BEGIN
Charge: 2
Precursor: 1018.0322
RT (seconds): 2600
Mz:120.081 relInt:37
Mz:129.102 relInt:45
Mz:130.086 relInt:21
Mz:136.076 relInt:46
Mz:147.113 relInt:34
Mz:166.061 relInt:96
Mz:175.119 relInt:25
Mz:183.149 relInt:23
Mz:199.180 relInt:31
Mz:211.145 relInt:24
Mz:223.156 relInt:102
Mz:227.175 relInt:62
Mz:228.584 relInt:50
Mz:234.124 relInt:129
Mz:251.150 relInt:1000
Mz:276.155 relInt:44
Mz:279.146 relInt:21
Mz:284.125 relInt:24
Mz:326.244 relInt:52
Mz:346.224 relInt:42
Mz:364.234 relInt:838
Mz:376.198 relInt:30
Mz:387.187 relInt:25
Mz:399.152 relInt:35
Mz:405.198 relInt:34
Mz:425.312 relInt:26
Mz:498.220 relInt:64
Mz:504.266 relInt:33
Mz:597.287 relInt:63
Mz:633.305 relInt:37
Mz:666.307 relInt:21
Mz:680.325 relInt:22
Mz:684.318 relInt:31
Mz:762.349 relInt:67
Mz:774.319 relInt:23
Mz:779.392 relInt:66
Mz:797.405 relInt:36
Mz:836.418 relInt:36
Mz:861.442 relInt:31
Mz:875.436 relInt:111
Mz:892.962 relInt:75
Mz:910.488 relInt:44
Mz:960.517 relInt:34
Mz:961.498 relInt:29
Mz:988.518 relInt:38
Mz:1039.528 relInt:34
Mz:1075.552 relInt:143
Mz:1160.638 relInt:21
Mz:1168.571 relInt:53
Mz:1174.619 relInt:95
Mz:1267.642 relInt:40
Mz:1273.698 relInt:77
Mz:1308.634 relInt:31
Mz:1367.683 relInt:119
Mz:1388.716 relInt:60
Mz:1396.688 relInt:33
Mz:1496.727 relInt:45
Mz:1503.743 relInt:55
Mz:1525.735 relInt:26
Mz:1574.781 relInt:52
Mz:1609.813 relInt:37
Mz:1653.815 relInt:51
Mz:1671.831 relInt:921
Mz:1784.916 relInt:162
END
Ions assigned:
147.113,y1
276.155,y2
405.198,y3
504.266,y4
633.305,y5
762.349,y6
875.436,y7
988.518,y8
1075.552,y9
1174.619,y10
1388.716,y12
1503.743,y13
1574.781,y14
1671.831,y15
836.418,y15^2
1784.916,y16
892.962,y16^2
961.498,y17^2
251.150,b2
364.234,b3
861.442,b8
960.517,b9
1160.638,b11
129.102,y1-18
130.086,y1-17
387.187,y3-18
1653.815,y15-18
346.224,b3-18
223.156,a2
183.149,internal LP-28
199.180,internal II-28
211.145,internal LP
227.175,internal II
284.125,internal PAD
399.152,internal PADD
498.220,internal PADDV
597.287,internal PADDVV
Plausible peptides:
1. LHLPADDVVSIIEEVEEK (prob. 0.99)
Mods: none
Formula: C90H147N21O32
Intensity explained: 78%
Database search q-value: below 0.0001
Protein match: Neurosecretory protein VGF (VGF, O15240)
Organism: Homo sapiens
Neutral mass: 2034.050 Da
Stretches of unproven order: D7-V8

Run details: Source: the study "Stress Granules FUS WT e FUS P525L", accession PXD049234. The biological material was derived from Homo sapiens. Conditions of this sample: material: stress granule immunoprecipitate; genotype: FUS wild type; treatment: anti-GFP pull-down (GFP-G3BP1); stress: sodium arsenite 0.5 mM. Proteins were proteolysed with trypsin. The spectra come from Orbitrap Exploris 480, and fragmentation was by HCD.